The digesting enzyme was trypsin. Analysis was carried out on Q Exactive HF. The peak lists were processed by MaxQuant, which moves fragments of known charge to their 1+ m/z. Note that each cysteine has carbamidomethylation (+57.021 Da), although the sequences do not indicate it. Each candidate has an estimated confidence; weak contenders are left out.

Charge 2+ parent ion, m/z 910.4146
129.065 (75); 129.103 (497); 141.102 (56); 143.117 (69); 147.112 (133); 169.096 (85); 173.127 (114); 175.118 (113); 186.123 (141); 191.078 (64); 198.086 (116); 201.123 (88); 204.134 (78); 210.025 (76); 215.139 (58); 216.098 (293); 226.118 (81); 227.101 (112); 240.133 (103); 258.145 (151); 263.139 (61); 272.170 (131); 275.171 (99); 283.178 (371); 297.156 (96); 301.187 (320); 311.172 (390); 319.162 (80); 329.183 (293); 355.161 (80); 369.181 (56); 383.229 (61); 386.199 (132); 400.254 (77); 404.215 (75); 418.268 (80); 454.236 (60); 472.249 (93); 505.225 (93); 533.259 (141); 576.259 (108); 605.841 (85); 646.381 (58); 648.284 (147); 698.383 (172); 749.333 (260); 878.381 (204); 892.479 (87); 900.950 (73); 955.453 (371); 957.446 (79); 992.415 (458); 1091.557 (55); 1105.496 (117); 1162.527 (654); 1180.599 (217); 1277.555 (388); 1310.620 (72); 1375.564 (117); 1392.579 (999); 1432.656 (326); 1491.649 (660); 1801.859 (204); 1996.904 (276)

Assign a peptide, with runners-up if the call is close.
AGSIVDDGLNETDEEQK [high, 99%]

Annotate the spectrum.
129.065	b2
129.103	y1-H2O
147.112	y1
173.127	int. SI-CO
198.086	b3-H2O
201.123	int. SI
216.098	b3
258.145	y2-NH3
275.171	y2
301.187	a4
311.172	b4-H2O
329.183	b4
386.199	y3-H2O
404.215	y3
533.259	y4
648.284	y5
749.333	y6
878.381	y7
992.415	y8
1105.496	y9
1162.527	y10
1277.555	y11
1375.564	y12-NH3
1392.579	y12
1491.649	y13

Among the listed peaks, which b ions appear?
b2, b3 and b4.